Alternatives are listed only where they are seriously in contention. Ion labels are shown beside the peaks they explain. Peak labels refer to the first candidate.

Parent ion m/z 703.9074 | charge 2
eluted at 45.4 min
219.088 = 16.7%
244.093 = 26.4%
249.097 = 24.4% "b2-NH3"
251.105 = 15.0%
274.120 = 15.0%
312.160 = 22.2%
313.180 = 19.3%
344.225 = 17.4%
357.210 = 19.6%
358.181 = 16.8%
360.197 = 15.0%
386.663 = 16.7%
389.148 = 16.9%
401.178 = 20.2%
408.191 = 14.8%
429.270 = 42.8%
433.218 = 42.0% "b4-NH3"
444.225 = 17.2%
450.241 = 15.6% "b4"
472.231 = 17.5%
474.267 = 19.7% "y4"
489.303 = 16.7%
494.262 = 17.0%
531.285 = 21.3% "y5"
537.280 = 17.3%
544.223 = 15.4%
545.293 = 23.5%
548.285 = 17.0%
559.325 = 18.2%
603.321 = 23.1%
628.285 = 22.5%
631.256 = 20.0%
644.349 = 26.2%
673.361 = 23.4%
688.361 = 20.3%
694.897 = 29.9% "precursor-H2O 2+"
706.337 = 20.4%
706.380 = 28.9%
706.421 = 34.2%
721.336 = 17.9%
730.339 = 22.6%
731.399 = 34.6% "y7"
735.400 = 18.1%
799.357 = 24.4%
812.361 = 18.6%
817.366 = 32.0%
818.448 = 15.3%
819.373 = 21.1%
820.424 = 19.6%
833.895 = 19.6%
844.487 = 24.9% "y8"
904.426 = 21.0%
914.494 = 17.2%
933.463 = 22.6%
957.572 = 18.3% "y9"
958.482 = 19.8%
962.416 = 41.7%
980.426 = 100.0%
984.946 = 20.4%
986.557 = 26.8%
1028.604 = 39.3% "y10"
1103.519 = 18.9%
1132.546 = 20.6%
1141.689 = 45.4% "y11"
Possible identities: {"QHLALLSLGEIGR": 0.99}
Modifications: none
Molecular formula: C62H107N19O18
Theoretical neutral mass: 1405.8041 Da
Precursor error: -2.8 ppm
Explained intensity: 21%
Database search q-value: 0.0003
Observed mass: 1405.800 Da
Residues whose order the peaks leave open: Q1-H2, S7-L8, E10-R13

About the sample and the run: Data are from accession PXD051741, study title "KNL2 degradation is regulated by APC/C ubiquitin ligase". The specimen is from Arabidopsis thaliana. Conditions of this sample: extract: IgG bead affinity purification, in-gel tryptic digest. Proteins were subjected to digestion with trypsin. Tandem mass spectra were obtained on maXis.